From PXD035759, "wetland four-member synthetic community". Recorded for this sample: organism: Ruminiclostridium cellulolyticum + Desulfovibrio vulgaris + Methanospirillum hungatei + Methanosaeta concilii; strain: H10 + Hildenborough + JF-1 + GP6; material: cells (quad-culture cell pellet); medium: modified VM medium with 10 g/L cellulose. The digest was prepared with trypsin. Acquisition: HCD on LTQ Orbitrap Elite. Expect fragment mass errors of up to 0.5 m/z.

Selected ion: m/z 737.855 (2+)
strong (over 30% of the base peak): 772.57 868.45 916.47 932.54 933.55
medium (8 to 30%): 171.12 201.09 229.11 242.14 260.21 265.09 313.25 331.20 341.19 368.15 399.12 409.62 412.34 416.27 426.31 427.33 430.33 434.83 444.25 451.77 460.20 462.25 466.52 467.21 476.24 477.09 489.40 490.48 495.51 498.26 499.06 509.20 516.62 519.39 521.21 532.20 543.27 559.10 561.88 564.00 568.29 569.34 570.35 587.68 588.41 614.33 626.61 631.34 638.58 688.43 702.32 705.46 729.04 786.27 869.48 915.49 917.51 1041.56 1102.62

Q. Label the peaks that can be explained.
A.
* 631.34 = y6
* 688.43 = y7 +G
* 932.54 = y9 +PM(ox)
* 1102.62 = y11 +AV
* 171.12 = b2 +LG
* 242.14 = b3 +A
* 444.25 = b5 +MA
* 543.27 = b6 +V
* 460.20 = y4-NH3
* 614.33 = y6-NH3
* 426.31 = b5-H2O
* 416.27 = a5
* 729.04 = prec-H2O²⁺
* 933.55 = y9 M+1

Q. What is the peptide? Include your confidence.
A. LGAMAVPM(ox)GPGNTDK (0.99)

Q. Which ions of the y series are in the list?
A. y6, y7, y9 and y11.

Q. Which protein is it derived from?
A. Phenylacetate-coenzyme A ligase (Ccel_1392, B8I1E8, Ruminiclostridium cellulolyticum), residues 137 to 151.